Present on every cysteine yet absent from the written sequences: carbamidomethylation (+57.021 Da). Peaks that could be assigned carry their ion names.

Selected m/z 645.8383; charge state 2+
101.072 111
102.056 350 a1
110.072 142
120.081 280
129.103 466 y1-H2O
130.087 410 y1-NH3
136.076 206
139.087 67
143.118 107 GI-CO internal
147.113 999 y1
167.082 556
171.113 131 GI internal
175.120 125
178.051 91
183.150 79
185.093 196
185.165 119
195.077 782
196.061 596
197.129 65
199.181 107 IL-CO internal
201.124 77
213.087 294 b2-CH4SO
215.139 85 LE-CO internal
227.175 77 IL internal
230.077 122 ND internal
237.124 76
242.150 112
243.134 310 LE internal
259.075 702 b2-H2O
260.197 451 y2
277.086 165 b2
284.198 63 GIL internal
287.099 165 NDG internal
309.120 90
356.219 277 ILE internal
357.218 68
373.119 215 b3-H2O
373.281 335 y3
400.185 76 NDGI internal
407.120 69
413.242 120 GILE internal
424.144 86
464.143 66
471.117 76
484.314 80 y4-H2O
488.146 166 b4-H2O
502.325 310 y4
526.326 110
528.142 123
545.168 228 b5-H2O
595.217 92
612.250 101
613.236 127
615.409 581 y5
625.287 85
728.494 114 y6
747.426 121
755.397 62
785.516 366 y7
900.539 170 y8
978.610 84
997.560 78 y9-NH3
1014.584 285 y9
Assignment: EM[+15.9949]NDGILELIK (0.99)
PTMs: oxidation on M2
Cleavages seen: 9 of 10
Neutral mass: 1289.662 Da
Order not fixed by the main ion series: E1-M2

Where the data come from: Digested with trypsin. The instrument in this experiment was Q Exactive HF.